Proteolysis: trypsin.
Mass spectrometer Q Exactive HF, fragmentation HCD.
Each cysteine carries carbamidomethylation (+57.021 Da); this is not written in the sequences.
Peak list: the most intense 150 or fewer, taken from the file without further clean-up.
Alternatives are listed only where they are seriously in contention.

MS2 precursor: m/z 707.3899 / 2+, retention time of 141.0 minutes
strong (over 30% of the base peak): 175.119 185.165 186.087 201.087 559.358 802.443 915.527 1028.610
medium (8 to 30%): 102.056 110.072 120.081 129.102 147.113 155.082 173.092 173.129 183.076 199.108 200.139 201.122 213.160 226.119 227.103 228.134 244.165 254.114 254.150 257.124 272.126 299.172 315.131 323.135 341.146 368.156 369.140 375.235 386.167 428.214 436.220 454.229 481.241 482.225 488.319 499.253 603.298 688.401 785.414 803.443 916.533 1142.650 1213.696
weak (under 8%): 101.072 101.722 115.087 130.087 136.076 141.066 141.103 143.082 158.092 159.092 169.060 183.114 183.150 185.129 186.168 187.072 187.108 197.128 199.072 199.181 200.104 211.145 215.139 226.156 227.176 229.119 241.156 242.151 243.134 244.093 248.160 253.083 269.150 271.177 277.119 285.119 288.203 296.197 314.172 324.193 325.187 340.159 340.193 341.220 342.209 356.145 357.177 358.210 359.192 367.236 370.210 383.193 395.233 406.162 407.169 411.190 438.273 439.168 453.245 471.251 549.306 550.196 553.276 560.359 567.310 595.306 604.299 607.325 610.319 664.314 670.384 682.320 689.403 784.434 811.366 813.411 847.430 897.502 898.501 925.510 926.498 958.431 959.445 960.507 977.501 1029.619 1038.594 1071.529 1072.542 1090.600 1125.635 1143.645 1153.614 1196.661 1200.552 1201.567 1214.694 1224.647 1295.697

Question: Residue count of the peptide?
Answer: Length: 13 residues.

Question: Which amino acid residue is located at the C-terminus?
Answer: Arginine [R].

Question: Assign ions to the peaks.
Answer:
a1	102.056
AA-28 internal	115.087
AA internal	143.082
y1-17	158.092
a2	173.092
LS-28 internal	173.129
y1	175.119
b2-18	183.076
LS-18 internal	183.114
AL internal	185.129
AN internal	186.087
LL-28 internal	199.181
NL-28 internal	200.139
b2	201.087
LS internal	201.122
LL internal	227.176
NL internal	228.134
NE internal	244.093
b3-18	254.114
AAN internal	257.124
y2-17	271.177
b3	272.126
y2	288.203
ANL internal	299.172
EAL internal	314.172
NEA internal	315.131
NLL internal	341.220
LNE internal	357.177
y3-17	358.210
b4-18	368.156
b4-17	369.140
AANL internal	370.210
y3	375.235
b4	386.167
LNEA internal	428.214
b5-18	481.241
b5-17	482.225
y4	488.319
b5	499.253
y5	559.358
y5 isotope	560.359
b6-17	595.306
y6-18	670.384
y6	688.401
y6 isotope	689.403
y7-18	784.434
y7-17	785.414
y7	802.443
y7 isotope	803.443
y8-17	898.501
y8	915.527
y8 isotope	916.533
y9	1028.610
y9 isotope	1029.619
y10-17	1125.635
y10	1142.650
y10 isotope	1143.645
y11-17	1196.661
y11	1213.696
y11 isotope	1214.694

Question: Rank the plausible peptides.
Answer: EAANLLNEALSIR
Estimated probability: 99%

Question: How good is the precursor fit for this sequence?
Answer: +2.1 ppm, based on a calculated m/z of 707.3884.

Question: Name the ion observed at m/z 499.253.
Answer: The ion b5 gives the peak at m/z 499.253; it corresponds to the first 5 residues (EAANL), charge 1+.